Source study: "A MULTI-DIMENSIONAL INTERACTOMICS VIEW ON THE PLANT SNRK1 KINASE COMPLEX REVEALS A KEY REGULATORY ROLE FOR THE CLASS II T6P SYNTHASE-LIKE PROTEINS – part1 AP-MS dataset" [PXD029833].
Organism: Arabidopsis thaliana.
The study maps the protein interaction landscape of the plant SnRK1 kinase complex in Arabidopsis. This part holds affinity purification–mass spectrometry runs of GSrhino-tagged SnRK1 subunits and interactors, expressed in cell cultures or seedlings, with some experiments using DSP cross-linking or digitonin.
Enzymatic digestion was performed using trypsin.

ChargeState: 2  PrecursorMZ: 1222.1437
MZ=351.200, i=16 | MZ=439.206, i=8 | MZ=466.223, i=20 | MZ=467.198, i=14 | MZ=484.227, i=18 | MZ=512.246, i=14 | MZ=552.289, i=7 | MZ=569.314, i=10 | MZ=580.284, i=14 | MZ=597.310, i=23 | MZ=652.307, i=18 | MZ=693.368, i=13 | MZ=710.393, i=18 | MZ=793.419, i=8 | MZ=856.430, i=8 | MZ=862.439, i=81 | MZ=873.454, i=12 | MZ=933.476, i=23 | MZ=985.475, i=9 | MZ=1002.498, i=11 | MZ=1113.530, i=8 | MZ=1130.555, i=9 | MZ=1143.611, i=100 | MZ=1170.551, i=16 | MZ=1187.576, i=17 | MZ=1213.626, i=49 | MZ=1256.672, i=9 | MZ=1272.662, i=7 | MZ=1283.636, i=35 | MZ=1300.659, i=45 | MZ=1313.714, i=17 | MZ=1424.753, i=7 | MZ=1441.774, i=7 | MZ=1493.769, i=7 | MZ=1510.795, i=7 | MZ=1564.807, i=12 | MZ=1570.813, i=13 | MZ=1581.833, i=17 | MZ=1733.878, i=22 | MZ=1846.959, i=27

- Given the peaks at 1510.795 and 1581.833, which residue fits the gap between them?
  A difference of 71.038 is observed; it matches alanine (A), residue mass 71.037.

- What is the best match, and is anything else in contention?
    QAFHILYEQGIPLAPLWDFGK, 99%

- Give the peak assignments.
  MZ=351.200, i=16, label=y3 | MZ=439.206, i=8, label=unassigned | MZ=466.223, i=20, label=y4 | MZ=467.198, i=14, label=b4-NH3 | MZ=484.227, i=18, label=b4 | MZ=512.246, i=14, label=int(PLWD) | MZ=552.289, i=7, label=unassigned | MZ=569.314, i=10, label=a5 | MZ=580.284, i=14, label=b5-NH3 | MZ=597.310, i=23, label=b5 | MZ=652.307, i=18, label=y5 | MZ=693.368, i=13, label=b6-NH3 | MZ=710.393, i=18, label=b6 | MZ=793.419, i=8, label=unassigned | MZ=856.430, i=8, label=b7-NH3 | MZ=862.439, i=81, label=y7 | MZ=873.454, i=12, label=b7 | MZ=933.476, i=23, label=y8 | MZ=985.475, i=9, label=b8-NH3 | MZ=1002.498, i=11, label=b8 | MZ=1113.530, i=8, label=b9-NH3 | MZ=1130.555, i=9, label=b9 | MZ=1143.611, i=100, label=y10 | MZ=1170.551, i=16, label=b10-NH3 | MZ=1187.576, i=17, label=b10 | MZ=1213.626, i=49, label=p-NH3^2+ | MZ=1256.672, i=9, label=unassigned | MZ=1272.662, i=7, label=a11 | MZ=1283.636, i=35, label=b11-NH3 | MZ=1300.659, i=45, label=b11 | MZ=1313.714, i=17, label=y12 | MZ=1424.753, i=7, label=y13-NH3 | MZ=1441.774, i=7, label=y13 | MZ=1493.769, i=7, label=b13-NH3 | MZ=1510.795, i=7, label=b13 | MZ=1564.807, i=12, label=b14-NH3 | MZ=1570.813, i=13, label=y14 | MZ=1581.833, i=17, label=b14 | MZ=1733.878, i=22, label=y15 | MZ=1846.959, i=27, label=y16